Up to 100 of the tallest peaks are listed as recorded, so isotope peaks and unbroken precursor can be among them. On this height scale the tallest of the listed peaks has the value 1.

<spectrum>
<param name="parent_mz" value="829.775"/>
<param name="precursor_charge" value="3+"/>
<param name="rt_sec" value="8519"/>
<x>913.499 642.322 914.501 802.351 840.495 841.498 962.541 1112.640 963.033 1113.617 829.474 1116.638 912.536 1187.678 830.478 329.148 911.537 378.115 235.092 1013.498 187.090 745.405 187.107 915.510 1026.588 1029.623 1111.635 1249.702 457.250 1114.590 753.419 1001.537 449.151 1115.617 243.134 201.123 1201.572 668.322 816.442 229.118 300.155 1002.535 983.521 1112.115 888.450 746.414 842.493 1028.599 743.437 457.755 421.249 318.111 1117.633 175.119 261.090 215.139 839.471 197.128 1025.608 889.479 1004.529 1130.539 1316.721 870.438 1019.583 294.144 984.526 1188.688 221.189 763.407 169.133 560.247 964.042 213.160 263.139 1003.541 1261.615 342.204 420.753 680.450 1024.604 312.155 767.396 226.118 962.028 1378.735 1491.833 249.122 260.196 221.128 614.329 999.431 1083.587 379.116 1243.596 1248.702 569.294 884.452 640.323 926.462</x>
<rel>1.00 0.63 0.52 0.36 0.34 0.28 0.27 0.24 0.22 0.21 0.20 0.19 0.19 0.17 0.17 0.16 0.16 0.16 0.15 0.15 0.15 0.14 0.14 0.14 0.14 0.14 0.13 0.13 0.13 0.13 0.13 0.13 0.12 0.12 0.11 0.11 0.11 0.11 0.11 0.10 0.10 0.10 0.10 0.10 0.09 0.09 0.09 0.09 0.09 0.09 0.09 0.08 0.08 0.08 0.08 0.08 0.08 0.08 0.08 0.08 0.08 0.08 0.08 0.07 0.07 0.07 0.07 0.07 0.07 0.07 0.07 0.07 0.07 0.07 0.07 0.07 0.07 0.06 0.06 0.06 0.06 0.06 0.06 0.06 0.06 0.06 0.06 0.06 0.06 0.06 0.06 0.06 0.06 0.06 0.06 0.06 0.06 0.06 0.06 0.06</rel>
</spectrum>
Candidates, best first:
- FTPQTIEALMEISLPAGVDVEVK: 99%
Mods: none
Elemental formula: C112H183N25O36S
Calculated mass: 2486.2978 Da
Explained intensity: 28%
Bonds covered: 9 of 22
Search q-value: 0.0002
Source protein: Small ribosomal subunit protein uS10 (rpsJ, O66430)
Location: 79-101
Observed mass: 2486.303 Da
Stretches of unproven order: F1-T2, P3-A8, M10-E11, G17-K23
Annotated peaks: 221.128 a2; 226.118 int(PAG); 249.122 b2; 457.250 y9++; 457.755 y9++ isotope; 569.294 int(PQTIE); 745.405 y7; 746.414 y7 isotope; 816.442 y8; 870.438 b8-H2O; 888.450 b8; 913.499 y9; 914.501 y9 isotope; 915.510 y9 2nd isotope; 983.521 b9-H2O; 984.526 b9-H2O isotope; 1001.537 b9; 1002.535 b9 isotope; 1003.541 b9 2nd isotope; 1026.588 y10; 1113.617 y11; 1243.596 b11-H2O; 1261.615 b11

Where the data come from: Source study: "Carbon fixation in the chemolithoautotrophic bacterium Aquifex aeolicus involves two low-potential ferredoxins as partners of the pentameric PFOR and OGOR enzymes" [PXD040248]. Sample origin: Aquifex aeolicus. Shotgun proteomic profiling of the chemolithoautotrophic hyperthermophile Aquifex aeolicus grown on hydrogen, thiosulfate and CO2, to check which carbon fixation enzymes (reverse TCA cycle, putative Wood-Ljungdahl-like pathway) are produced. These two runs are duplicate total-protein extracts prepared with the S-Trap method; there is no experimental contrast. The sample: strain: VF5; material: cells; medium: SME mineral medium with thiosulfate under H2/CO2; time: late exponential phase; extract: total protein extract (5% SDS), S-Trap digestion. Cleaved with trypsin. For these measurements the instrument was Q Exactive and fragmentation was done by HCD.